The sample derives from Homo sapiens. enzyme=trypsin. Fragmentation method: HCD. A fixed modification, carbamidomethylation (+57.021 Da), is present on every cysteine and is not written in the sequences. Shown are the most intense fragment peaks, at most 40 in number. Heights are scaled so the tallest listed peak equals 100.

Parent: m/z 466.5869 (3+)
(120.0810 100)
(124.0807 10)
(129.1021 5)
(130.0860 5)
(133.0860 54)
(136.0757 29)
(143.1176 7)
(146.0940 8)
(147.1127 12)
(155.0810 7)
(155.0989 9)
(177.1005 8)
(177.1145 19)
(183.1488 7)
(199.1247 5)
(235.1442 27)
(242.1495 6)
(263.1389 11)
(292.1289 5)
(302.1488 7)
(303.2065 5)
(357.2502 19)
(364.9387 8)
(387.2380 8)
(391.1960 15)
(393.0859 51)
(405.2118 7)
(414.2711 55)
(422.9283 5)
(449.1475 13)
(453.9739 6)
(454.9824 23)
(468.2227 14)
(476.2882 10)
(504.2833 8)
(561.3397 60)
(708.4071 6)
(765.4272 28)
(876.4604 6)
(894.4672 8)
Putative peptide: YVAGIEGFFGPLK
Probability correct: 0.99
Chemical formula: C69H100N14O17; Calculated mass: 1396.7391 Da; Precursor error: -0.2 ppm; Explained intensity: 62%; Source protein: Protein sel-1 homolog 3 (SEL1L3, Q68CR1); Protein positions: 407-419; Protein's organism: Homo sapiens; Residues the ladder does not order: Y1-V2, A3-G4, P11-L12
Matched peaks: 120.0810 (imm(F)); 129.1021 (y1-H2O); 130.0860 (y1-NH3); 136.0757 (imm(Y)); 147.1127 (y1); 155.0810 (int(GP)); 199.1247 (y4-NH3(2+)); 235.1442 (a2); 242.1495 (int(AGI)); 263.1389 (b2); 302.1488 (int(FGP)); 357.2502 (y3); 391.1960 (b4); 414.2711 (y4); 476.2882 (a5); 504.2833 (b5); 561.3397 (y5); 708.4071 (y6); 765.4272 (y7); 876.4604 (y8-H2O); 894.4672 (y8)